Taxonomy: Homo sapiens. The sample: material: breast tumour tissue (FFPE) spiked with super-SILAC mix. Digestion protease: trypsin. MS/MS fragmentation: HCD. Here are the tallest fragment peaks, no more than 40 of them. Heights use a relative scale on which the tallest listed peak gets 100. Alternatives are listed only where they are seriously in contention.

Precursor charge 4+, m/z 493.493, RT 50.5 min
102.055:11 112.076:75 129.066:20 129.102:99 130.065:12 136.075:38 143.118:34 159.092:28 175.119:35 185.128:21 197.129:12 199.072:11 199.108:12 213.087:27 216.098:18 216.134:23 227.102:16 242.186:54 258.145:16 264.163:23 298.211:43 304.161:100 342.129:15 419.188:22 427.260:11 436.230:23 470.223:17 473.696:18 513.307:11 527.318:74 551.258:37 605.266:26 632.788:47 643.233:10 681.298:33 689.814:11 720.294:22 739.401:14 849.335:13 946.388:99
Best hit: [Acetyl]-KIKDPDASKPEDWDER (95%)
Modified residues: acetylation on the N-terminus
Molecular formula: C85H131N23O31
Calculated monoisotopic mass: 1969.9381 Da
Matched intensity: 56%
Backbone bonds with an ion: 9 of 15
Protein match: Calreticulin (CALR, P27797)
Residues the ladder does not order: K1-D4, P5-D6, A7-K9
Fragment annotation: immonium E 102.055, a1 143.118, immonium W 159.092, y1 175.119, PE-CO internal 199.108, DP internal 213.087, SK internal 216.134, PE internal 227.102, IK internal 242.186, b4^2 264.163, y2 304.161, PED internal 342.129, y3 419.188, KPED internal 470.223, y7^2 473.696, b4 527.318, y4 605.266, PEDWD internal 643.233, y5 720.294, b6 739.401, y6 849.335, y7 946.388